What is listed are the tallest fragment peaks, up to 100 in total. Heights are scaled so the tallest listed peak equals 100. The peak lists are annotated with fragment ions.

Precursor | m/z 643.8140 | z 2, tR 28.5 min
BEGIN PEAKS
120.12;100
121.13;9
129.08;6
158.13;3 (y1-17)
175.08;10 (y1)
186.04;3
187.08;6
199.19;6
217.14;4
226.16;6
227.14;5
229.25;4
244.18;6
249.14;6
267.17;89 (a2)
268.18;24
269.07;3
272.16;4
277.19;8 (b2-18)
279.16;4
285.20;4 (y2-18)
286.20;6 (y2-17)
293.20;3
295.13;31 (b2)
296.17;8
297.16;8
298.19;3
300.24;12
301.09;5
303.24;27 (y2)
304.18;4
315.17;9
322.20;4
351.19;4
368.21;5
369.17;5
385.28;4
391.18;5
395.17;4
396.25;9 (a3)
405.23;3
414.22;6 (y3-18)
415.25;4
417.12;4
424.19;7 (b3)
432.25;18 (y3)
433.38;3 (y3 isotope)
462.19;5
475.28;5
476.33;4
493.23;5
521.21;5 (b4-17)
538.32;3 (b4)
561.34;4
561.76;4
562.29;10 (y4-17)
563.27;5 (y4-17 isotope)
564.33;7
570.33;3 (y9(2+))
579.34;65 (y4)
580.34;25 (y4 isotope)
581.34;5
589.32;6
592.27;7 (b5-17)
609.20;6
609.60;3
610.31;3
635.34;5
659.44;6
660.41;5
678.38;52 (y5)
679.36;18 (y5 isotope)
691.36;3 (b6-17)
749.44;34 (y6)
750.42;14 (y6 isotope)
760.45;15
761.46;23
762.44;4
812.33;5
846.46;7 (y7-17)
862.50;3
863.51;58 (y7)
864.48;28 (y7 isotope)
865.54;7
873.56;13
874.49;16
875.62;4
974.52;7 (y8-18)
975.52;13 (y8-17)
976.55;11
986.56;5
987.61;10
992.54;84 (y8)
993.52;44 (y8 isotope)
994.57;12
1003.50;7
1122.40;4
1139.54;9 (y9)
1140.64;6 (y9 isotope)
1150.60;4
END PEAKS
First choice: FFENAVFEQR
Confidence: very strong
Mods: none
Molecular formula: C60H83N15O17
Calculated monoisotopic mass: 1285.6091 Da
Precursor mass error: +3.3 ppm
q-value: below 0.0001
Protein: histidine kinase (Nmar_1766, A9A3W2)
Position in protein: 231-240
Neutral mass: 1285.613 Da
Residues the ladder does not order: none

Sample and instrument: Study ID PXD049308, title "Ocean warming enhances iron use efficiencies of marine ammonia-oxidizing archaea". Sample from Nitrosopumilus maritimus SCM1. The sample: strain: SCM1; material: whole cells; medium: trace metal clean medium with 1 mM ammonia. Proteolytic enzyme: trypsin. Measurements were performed with Orbitrap Fusion as the instrument. Fragment m/z values are accurate only to about 0.5.